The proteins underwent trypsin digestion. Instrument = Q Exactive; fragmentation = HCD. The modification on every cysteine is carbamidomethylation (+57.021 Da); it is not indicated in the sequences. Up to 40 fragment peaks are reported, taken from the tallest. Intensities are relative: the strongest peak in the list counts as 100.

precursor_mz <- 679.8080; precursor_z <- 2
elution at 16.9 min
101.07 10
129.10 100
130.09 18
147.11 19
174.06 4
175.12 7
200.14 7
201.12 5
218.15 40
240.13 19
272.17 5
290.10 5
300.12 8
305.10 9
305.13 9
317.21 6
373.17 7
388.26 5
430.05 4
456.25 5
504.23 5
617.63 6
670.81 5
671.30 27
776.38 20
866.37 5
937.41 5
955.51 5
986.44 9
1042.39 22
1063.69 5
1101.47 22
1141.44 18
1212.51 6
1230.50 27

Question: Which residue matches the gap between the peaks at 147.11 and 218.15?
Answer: The spacing of 71.04 matches alanine (A), whose residue mass is 71.04.

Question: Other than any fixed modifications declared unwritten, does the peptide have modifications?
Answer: Negative.

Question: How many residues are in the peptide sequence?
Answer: Residues: 12.

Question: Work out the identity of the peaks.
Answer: y1 +K (147.11), y2 +A (218.15), y3 +V (317.21), y4 +A (388.26), y9 (986.44), y10 +D (1101.47), y11 +E (1230.50), b3 +KED (373.17), b9 (1042.39), b10 +V (1141.44), b11 +A (1212.51), y1-H2O (129.10), y1-NH3 (130.09), y2-H2O (200.14), y2-NH3 (201.12), b2-H2O (240.13), p-H2O 2+ (670.81), p-NH3 2+ (671.30)

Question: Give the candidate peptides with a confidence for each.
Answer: KEDSGMYCAVAK
Probability correct: 99%

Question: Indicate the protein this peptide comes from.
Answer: Obscurin (PSYICH_LOCUS8494, A0A9P0GFX6), residues 1016 to 1027.

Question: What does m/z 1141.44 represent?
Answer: For m/z 1141.44, the assignment is b10: the first 10 residues (KEDSGMYCAV), charge 1+.

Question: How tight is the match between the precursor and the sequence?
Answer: That is an error of +0.6 ppm, since the calculated m/z is 679.8076.